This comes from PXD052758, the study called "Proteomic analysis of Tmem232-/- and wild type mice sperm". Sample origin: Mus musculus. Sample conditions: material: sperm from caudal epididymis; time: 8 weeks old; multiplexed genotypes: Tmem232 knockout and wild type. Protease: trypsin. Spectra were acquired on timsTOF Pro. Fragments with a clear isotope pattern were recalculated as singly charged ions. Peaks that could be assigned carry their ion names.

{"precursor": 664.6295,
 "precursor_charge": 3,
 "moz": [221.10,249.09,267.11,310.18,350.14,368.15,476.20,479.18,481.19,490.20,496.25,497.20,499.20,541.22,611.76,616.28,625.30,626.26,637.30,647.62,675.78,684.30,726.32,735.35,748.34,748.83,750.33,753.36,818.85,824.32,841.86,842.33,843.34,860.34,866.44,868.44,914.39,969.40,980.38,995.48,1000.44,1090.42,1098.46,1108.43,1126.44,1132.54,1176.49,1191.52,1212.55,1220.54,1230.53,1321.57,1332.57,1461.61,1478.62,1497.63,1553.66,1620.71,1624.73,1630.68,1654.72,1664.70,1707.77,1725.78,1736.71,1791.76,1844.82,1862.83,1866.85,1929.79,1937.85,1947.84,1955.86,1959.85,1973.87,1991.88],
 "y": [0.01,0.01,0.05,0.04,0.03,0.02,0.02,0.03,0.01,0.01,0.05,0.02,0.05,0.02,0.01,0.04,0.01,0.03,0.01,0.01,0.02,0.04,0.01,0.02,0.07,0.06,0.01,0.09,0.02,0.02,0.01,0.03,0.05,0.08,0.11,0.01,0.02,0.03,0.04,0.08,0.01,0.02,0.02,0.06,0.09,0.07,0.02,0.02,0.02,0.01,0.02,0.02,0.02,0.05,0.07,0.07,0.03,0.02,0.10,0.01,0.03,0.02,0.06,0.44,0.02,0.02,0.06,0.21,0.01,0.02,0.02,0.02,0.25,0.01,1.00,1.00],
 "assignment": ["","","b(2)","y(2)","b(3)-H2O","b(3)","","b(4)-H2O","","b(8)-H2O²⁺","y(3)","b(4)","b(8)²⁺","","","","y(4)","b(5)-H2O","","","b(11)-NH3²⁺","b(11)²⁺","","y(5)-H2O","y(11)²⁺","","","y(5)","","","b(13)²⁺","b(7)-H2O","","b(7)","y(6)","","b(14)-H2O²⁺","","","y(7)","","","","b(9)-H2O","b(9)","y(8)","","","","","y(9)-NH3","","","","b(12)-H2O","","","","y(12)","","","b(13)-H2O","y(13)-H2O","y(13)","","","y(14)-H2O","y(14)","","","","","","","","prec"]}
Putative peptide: EHTEFTDHELQEWYK
Estimated confidence: 99%
Elemental formula: C90H122N22O30; Calculated monoisotopic mass: 1990.8697 Da; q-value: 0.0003; Measured neutral mass: 1990.867 Da; Order not shown by the fragments: F5-D7, Y14-K15